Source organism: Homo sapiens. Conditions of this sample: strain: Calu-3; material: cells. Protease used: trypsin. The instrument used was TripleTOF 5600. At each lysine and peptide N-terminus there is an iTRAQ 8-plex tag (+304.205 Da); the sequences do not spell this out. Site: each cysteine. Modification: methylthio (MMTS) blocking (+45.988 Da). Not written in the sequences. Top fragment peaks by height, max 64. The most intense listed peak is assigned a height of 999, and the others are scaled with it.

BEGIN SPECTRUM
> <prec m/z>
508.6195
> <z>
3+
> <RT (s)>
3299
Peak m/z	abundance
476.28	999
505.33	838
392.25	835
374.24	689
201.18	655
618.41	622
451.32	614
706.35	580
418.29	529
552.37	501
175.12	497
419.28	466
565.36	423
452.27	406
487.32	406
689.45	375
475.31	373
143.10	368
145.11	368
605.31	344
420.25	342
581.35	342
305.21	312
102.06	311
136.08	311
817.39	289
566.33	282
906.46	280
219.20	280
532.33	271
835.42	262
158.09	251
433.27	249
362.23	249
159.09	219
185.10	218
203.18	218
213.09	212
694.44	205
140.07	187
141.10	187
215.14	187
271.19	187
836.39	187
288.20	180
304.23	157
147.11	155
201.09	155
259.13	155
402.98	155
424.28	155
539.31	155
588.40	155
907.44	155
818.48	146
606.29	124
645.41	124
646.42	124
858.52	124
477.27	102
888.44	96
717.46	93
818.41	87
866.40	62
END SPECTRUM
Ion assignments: 102.06: imm(E), 158.09: y1-NH3, 175.12: y1, 288.20: y2, 305.21: tag ion, 392.25: b1, 487.32: b2-H2O, 505.33: b2, 605.31: y5, 618.41: b3, 689.45: b4, 706.35: y6, 817.39: y7-H2O
Candidate: SILAETEGMLR (99%)
PTMs: only the fixed ones; Molecular formula: C58[13C]7H114N17[15N]O21S; Protein match: Ribosome-binding protein 1 (RRBP1, Q9P2E9); Protein positions: 1133-1143; Organism: Homo sapiens; Precursor neutral mass: 1522.837 Da; Residues the ladder does not order: E7-M9